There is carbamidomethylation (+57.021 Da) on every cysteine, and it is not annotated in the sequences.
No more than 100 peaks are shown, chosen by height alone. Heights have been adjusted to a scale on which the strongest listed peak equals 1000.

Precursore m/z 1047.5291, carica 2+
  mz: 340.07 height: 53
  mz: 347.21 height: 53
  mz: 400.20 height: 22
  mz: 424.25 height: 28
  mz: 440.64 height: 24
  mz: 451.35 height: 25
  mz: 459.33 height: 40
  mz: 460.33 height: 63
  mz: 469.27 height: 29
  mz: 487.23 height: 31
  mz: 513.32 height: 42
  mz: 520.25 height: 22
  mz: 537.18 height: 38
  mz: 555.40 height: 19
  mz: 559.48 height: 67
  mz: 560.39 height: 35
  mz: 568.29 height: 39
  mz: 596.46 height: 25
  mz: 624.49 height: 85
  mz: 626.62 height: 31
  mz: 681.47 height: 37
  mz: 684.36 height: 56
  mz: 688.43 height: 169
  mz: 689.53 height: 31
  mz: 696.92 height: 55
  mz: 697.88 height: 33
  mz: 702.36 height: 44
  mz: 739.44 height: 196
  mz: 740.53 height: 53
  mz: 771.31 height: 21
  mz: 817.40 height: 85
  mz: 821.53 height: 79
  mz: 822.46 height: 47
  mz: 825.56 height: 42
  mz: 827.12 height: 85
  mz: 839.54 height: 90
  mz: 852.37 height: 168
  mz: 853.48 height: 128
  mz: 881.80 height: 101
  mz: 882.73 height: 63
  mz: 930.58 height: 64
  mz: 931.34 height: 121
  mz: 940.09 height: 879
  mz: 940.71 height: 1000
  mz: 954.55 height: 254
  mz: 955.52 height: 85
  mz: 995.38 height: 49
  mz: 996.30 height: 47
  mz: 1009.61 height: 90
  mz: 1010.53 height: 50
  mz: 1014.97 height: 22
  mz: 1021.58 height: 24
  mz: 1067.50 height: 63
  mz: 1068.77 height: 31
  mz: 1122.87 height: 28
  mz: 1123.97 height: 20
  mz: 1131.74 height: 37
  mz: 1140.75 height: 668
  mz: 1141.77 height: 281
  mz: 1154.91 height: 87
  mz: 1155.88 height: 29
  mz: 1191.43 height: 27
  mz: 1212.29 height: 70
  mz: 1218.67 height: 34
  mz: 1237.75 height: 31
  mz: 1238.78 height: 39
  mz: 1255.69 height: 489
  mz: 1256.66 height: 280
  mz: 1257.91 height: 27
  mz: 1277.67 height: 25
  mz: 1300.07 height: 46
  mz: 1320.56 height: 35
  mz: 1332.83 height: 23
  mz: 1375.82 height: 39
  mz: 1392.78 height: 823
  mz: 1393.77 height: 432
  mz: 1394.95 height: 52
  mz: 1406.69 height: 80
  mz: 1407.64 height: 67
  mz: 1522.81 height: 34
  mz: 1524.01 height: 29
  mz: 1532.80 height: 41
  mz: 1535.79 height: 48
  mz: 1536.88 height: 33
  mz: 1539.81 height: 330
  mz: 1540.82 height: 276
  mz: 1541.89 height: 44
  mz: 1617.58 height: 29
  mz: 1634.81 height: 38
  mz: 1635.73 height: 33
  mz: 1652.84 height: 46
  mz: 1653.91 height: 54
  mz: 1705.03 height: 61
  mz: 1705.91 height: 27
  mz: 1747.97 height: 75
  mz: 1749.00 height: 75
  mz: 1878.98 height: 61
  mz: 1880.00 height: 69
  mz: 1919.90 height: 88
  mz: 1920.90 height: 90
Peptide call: SQPELFHDLPLEEVIGDR, secure, 99%
Modified residues: none
Monoisotopic mass: 2093.0429 Da
Matched intensity: 67%
Backbone bonds with an ion: 14 of 17
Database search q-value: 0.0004
Species: Bacillus subtilis
Precursor neutral mass: 2093.044 Da
Fragment annotation: {"347.21": "y3", "424.25": "b4-H2O", "460.33": "y4", "555.40": "b5", "559.48": "y5", "684.36": "b6-H2O", "688.43": "y6", "689.53": "y6 13C", "696.92": "y12 2+", "702.36": "b6", "817.40": "y7", "821.53": "b7-H2O", "827.12": "y14 2+", "839.54": "b7", "930.58": "y8", "931.34": "y16-H2O 2+", "940.09": "y16 2+", "954.55": "b8", "955.52": "b8 13C", "1009.61": "y9-H2O", "1067.50": "b9", "1140.75": "y10", "1141.77": "y10 13C", "1237.75": "y11-H2O", "1238.78": "y11-NH3", "1255.69": "y11", "1256.66": "y11 13C", "1277.67": "b11", "1375.82": "y12-NH3", "1392.78": "y12", "1393.77": "y12 13C", "1406.69": "b12", "1407.64": "b12 13C", "1522.81": "y13-NH3", "1524.01": "y13-NH3 13C", "1535.79": "b13", "1536.88": "b13 13C", "1539.81": "y13", "1540.82": "y13 13C", "1652.84": "y14", "1653.91": "y14 13C", "1747.97": "b15", "1749.00": "b15 13C", "1878.98": "y16", "1880.00": "y16 13C", "1919.90": "b17", "1920.90": "b17 13C"}

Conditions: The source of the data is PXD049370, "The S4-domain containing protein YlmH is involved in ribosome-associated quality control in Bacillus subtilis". The sample is from Bacillus subtilis subsp. subtilis str. 168. Experimental condition: strain: 168; material: cells; medium: LB; extract: anti-FLAG affinity pull-down, in-gel tryptic digest. Protease: trypsin. Source instrument: Q Exactive Plus. MS2 resolution: low (0.5 m/z tolerance).